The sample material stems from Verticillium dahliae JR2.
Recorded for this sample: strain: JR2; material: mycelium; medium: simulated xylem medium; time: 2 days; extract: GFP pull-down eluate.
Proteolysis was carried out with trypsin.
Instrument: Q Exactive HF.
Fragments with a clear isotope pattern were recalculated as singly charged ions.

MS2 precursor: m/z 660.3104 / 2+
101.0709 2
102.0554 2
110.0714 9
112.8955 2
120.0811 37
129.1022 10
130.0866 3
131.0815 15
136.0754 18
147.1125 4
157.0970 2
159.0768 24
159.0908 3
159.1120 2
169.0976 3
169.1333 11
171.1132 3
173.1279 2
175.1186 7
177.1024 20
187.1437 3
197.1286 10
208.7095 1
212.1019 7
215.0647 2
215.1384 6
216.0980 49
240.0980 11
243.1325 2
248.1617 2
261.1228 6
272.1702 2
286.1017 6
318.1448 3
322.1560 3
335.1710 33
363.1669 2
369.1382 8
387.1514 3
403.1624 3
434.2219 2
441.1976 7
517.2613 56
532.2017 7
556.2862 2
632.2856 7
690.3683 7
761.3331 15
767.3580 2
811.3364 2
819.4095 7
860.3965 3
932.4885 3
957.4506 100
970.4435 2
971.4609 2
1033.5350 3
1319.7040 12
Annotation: 147.1125 is y1, 517.2613 is y5, 632.2856 is y6, 761.3331 is y7, 860.3965 is y8, 957.4506 is y9, 159.0768 is b2, 216.0980 is b3, 363.1669 is b4, 129.1022 is y1-H2O, 130.0866 is y1-NH3, 131.0815 is a2, 335.1710 is a4, 169.1333 is int. PV-CO, 197.1286 is int. PV, 441.1976 is int. PVED, 102.0554 is imm(E), 120.0811 is imm(F)
Top candidate: SAGFPVEDPSGEK
Probability: 99%
Formula: C57H86N14O22 | Error: +1.6 ppm | Intensity explained: 67% | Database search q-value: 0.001 | Precursor neutral mass: 1318.606 Da | Order not fixed by the main ion series: S1-A2, P9-E12